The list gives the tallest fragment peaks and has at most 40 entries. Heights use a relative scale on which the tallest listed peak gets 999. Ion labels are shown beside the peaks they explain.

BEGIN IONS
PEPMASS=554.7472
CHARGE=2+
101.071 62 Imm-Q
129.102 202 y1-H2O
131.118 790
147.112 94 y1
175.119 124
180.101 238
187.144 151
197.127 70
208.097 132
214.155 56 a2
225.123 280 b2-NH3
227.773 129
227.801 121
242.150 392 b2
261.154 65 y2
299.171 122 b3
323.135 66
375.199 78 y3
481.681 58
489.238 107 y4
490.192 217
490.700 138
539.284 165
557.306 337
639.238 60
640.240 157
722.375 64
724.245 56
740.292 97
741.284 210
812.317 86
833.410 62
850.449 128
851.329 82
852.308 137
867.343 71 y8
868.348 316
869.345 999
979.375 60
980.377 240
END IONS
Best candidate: LQGATC[Methylthio]NNNK (very high, 99%)
Mods: methylthio (MMTS) blocking on C6; Chemical formula: C42H73N15O16S2; Theoretical neutral mass: 1107.4801 Da; Error: -0.2 ppm; Bonds covered: 6 of 9; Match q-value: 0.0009; Organism: Homo sapiens; Precursor neutral mass: 1107.480 Da; Order not shown by the fragments: L1-Q2, A4-C6

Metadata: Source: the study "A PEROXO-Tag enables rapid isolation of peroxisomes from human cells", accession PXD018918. The biological material was derived from Homo sapiens. Proteins were proteolysed with trypsin. The experiment used Q Exactive HF-X as its mass spectrometer.